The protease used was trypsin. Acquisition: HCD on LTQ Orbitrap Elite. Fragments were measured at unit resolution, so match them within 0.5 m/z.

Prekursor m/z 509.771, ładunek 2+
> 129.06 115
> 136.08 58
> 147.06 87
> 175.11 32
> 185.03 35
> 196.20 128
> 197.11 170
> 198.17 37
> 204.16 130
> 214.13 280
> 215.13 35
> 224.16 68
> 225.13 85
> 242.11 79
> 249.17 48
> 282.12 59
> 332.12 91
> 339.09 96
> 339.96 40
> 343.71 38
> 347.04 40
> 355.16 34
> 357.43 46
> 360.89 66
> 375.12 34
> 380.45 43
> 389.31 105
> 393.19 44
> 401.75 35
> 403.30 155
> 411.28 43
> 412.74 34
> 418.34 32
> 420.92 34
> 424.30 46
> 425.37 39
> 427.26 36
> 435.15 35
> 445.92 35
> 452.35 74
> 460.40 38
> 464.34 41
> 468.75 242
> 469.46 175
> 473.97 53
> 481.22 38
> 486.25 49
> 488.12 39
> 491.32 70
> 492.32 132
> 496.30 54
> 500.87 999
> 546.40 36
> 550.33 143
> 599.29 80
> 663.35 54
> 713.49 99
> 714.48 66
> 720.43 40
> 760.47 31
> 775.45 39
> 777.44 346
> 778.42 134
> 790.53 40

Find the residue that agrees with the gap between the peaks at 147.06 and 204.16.
A gap of 57.10 fits glycine (G), residue mass 57.02.

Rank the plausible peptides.
QIGGLM[+15.9949]AQGK, 0.99

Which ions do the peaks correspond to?
y(1) = 147.06 | y(2) = 204.16 | y(3) = 332.12 | y(4) = 403.30 | y(5) = 550.33 | y(6) = 663.35 | y(7) = 720.43 | y(8) = 777.44 | y(8)^2+ = 389.31 | b(2) = 242.11 | b(5) = 469.46 | y(1)-18 = 129.06 | y(8)-17 = 760.47 | b(2)-18 = 224.16 | b(2)-17 = 225.13 | b(3)-17 = 282.12 | b(4)-17 = 339.09 | b(5)-17 = 452.35 | b(6)-17 = 599.29 | a(2) = 214.13 | precursor-18^2+ = 500.87 | y(8) isotope = 778.42

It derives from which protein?
Serine--tRNA ligase (Ccel_3183, B8I0E7, Ruminiclostridium cellulolyticum), residues 60 to 69.

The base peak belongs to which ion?
mz=500.87; ion=precursor-18^2+; description=the whole peptide after loss of water

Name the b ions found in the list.
b2 and b5.